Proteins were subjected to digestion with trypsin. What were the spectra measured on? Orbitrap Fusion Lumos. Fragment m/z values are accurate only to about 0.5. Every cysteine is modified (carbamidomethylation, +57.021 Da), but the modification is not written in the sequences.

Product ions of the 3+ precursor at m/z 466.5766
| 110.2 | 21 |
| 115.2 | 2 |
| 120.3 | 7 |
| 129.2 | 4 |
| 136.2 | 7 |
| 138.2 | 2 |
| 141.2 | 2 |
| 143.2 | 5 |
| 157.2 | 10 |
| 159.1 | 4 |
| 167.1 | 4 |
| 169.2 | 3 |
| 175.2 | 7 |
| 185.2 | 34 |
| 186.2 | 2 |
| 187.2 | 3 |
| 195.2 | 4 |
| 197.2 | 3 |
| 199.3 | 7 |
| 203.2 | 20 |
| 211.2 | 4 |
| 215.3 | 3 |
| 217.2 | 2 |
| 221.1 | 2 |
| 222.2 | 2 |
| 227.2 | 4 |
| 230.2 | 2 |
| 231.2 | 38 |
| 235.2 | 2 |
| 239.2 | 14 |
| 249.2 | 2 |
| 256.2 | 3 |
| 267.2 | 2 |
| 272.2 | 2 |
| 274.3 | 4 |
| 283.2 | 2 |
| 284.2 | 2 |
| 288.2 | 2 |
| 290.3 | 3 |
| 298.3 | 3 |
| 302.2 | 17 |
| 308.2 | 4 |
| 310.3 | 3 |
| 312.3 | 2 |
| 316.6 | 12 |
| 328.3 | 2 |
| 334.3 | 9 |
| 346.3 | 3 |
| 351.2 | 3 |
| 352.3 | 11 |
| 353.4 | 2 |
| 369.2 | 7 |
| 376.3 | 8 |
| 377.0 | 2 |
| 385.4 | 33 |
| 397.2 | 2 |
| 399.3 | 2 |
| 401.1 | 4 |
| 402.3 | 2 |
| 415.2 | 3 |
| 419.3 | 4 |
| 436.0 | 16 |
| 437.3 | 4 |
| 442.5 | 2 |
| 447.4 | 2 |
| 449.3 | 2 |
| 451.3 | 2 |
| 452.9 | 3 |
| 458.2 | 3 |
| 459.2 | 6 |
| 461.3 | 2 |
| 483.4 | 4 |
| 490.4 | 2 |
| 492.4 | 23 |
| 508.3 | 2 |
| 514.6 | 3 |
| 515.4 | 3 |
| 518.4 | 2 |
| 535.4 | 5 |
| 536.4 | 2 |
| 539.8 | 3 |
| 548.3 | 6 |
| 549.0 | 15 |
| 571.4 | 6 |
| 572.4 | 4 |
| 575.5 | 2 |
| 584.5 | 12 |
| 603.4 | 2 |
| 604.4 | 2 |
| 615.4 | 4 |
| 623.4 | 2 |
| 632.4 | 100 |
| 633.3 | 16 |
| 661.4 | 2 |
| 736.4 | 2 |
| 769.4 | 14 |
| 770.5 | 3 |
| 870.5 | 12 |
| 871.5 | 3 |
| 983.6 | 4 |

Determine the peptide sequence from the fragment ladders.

Precursor m/z = 466.5766, charge = 3+, neutral mass = 1396.708 Da.

y series, read from the C-terminus, beginning at water plus a proton (19.018):
y1 175.2: +156.2 = R
y 535.4: +360.2 = an unread stretch
y 632.4: +97.0 = P
y 769.4: +137.0 = H
y 870.5: +101.1 = T
y 983.6: +113.1 = L/I
Final y -> MH+: 414.1 = an unread stretch

Stepping through the b ions from the N-terminus, beginning from a proton (1.007):
b2 231.2: +230.2 = a gap that fits D + D, or E + T, or M + V (order open)
b3 302.2: +71.0 = A
b4 415.2: +113.0 = L/I

Result: {230.2}ALLTHP{360.2}R, incomplete where a mass is shown. Each L may be isoleucine.

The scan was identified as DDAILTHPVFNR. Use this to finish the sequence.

230.2 Da is DD, whose residues add up to 230.054.
360.2 Da is VFN, whose residues add up to 360.180.
Calculated mass 1396.710 Da; observed 1396.708 Da.

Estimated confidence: near certain
Peak labels: y1 (175.2), y4 (535.4), y5 (632.4), y5^2+ (316.6), y6 (769.4), y6^2+ (385.4), y7 (870.5), y7^2+ (436.0), y8 (983.6), y8^2+ (492.4), y9^2+ (549.0), y10^2+ (584.5), b2 (231.2), b3 (302.2), b4 (415.2), y1-H2O (157.2), y3-NH3 (419.3), y5-NH3 (615.4), a2 (203.2), imm H (110.2), y4 iso1 (536.4), y5 iso1 (633.3), y6 iso1 (770.5), y7 iso1 (871.5)